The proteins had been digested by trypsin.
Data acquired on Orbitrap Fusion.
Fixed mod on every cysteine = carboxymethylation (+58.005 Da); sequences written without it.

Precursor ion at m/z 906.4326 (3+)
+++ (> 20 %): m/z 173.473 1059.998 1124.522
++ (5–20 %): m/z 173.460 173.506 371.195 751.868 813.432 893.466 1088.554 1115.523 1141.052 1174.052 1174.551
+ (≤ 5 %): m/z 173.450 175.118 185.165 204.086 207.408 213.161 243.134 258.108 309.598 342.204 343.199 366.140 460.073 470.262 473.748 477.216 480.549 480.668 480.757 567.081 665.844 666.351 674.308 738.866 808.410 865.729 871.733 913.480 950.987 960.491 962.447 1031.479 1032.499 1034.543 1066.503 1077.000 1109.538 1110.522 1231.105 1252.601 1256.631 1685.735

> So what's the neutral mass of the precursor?
2716.276 Da, calculated as (m/z − 1.00728) × 3.

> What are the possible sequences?
GAELVEGCDGILGDNFRPTQPLSDR 0.99

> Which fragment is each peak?
- y20(2+), 1124.522
- y19(2+), 1059.998
- y21(2+) 13C, 1174.551
- y16(2+), 893.466
- y21(2+), 1174.052
- y20-18(2+), 1115.523
- y13(2+), 751.868
- b4, 371.195
- b3, 258.108
- y11(2+) 13C, 666.351
- y18(2+), 1031.479
- y11(2+), 665.844
- y17(2+), 950.987
- a4, 343.199
- b5, 470.262
- y14(2+), 808.410
- y1, 175.118
- internal-ELV, 342.204
- y8, 913.480

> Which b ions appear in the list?
b3, b4 and b5.

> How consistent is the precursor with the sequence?
The error is -0.1 ppm relative to the theoretical m/z of 906.4327.

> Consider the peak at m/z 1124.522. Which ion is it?
Ion: y20(2+). m/z: 1124.522. Corresponds to the last 20 residues (EGCDGILGDNFRPTQPLSDR), charge 2+.